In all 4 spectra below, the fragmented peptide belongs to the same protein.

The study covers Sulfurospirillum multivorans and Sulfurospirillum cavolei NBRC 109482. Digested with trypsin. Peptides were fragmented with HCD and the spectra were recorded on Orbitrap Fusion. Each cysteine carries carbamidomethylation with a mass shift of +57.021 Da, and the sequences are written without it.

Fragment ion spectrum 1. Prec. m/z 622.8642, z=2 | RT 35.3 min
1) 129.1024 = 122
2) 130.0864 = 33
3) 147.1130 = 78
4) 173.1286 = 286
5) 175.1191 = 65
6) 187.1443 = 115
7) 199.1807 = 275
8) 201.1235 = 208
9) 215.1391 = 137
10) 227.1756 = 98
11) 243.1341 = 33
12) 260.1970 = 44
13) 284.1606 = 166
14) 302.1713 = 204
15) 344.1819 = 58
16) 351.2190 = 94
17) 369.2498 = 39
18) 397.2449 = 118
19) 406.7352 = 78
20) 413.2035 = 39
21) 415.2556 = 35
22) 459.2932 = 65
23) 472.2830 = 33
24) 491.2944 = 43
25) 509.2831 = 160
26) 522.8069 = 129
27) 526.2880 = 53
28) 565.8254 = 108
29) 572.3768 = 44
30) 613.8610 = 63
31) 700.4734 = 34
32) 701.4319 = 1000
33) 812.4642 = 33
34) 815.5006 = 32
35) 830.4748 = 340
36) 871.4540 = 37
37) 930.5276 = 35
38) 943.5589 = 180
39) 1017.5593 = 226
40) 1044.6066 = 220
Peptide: SLTLEPLSTKR, firm, 99%
Peak assignments: a2 at 173.13, y1 at 175.12, internal-LT-CO at 187.14, b2 at 201.12, internal-LT at 215.14, internal-LE at 243.13, b3-H2O at 284.16, b3 at 302.17, internal-TLE at 344.18, y6²⁺ at 351.22, b4-H2O at 397.24, y7-H2O²⁺ at 406.74, b4 at 415.26, y8²⁺ at 472.28, y4 at 491.29, y9²⁺ at 522.81, b5-H2O at 526.29, p-H2O²⁺ at 613.86, y6 at 701.43, y7-H2O at 812.46, y7 at 830.47, y8 at 943.56, y9 at 1044.61

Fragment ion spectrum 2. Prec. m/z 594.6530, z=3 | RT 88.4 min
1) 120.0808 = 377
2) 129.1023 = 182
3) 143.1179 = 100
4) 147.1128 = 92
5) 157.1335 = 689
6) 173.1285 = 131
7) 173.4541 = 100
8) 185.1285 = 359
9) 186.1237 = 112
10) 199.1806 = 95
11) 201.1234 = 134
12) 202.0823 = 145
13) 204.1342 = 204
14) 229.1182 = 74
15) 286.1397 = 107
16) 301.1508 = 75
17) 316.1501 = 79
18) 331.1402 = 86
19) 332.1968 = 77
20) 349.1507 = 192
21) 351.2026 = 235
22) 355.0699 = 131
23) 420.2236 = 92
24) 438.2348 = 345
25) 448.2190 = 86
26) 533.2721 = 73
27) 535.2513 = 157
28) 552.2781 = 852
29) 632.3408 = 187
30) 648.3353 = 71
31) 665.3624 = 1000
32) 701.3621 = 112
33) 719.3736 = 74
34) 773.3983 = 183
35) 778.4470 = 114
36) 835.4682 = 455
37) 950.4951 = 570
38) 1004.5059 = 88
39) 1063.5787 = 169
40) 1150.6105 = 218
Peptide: ALFSNVSLDGLINSFGK, firm, 99%
Peak assignments: immonium F at 120.08, y1-H2O at 129.10, y1 at 147.11, a2 at 157.13, internal-SL-CO at 173.13, b2 at 185.13, y2-H2O at 186.12, internal-SL at 201.12, internal-SN at 202.08, y2 at 204.13, internal-LD at 229.12, internal-LDG at 286.14, internal-SNV at 301.15, internal-SLD at 316.15, internal-FSN-H2O at 331.14, b3 at 332.20, internal-FSN at 349.15, y3 at 351.20, y4-H2O at 420.22, y4 at 438.23, internal-FSNV at 448.22, b5 at 533.27, y5-NH3 at 535.25, y5 at 552.28, b6 at 632.34, y6-NH3 at 648.34, y6 at 665.36, b7-H2O at 701.36, b7 at 719.37, y7 at 778.45, y8 at 835.47, y9 at 950.50, b10 at 1004.51, y10 at 1063.58, y11 at 1150.61

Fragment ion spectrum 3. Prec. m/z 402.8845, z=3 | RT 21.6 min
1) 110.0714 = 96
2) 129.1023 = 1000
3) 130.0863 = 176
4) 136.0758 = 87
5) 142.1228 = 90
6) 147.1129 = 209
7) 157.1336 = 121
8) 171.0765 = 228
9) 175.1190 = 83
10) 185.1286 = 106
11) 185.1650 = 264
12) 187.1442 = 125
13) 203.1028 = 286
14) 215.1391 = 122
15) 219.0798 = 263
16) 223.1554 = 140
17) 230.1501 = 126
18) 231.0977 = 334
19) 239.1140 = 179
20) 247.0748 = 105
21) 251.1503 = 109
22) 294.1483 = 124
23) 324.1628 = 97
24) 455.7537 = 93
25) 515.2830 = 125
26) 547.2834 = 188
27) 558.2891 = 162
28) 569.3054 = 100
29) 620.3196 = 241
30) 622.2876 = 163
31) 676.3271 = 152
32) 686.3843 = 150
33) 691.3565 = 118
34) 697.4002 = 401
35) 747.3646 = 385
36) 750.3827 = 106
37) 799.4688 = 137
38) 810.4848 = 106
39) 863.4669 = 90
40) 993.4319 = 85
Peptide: ITELKNDVM[Oxidation]K, firm, 99%
Peak assignments: y1-H2O at 129.10, y1-NH3 at 130.09, y1 at 147.11, a2 at 187.14, b2 at 215.14, y2-CH4SO at 230.15, y2 at 294.15, y9-CH4SO²⁺ at 515.28, y9²⁺ at 547.28, y5-CH4SO at 558.29, y5 at 622.29, y6-CH4SO at 686.38, y6 at 750.38, y7-CH4SO at 799.47, y7 at 863.47

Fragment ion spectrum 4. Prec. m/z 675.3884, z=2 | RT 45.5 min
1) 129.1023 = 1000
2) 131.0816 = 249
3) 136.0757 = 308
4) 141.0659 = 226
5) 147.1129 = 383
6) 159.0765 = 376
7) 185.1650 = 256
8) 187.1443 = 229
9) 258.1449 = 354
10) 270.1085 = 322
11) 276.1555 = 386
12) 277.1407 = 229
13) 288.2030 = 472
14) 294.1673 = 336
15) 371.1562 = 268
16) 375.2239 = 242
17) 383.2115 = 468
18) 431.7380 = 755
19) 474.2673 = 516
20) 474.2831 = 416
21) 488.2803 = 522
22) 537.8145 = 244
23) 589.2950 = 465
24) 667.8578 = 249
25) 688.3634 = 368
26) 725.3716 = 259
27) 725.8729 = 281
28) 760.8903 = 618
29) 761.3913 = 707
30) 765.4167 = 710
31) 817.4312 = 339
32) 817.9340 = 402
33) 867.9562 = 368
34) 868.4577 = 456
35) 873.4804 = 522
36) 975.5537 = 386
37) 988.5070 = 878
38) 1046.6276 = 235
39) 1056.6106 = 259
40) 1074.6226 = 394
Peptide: HRPFLNPLVEK, firm, 99%
Peak assignments: y1-H2O at 129.10, y1 at 147.11, y2-H2O at 258.14, y2 at 276.16, b2-NH3 at 277.14, b2 at 294.17, y3 at 375.22, b6²⁺ at 383.21, b7²⁺ at 431.74, b8²⁺ at 488.28, b9²⁺ at 537.81, b6 at 765.42, b8 at 975.55, a9 at 1046.63, y9 at 1056.61, b9 at 1074.62

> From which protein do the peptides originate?
DUF5644 domain-containing protein (SMUL_1336, A0AA86E2A7, Sulfurospirillum multivorans).

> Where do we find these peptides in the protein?
ALFSNVSLDGLINSFGK (65-81), SLTLEPLSTKR (82-92), ITELKNDVMK (197-206), HRPFLNPLVEK (207-217).

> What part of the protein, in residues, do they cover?
Of the 225 residues in the protein, the peptides cover 49, or 22%.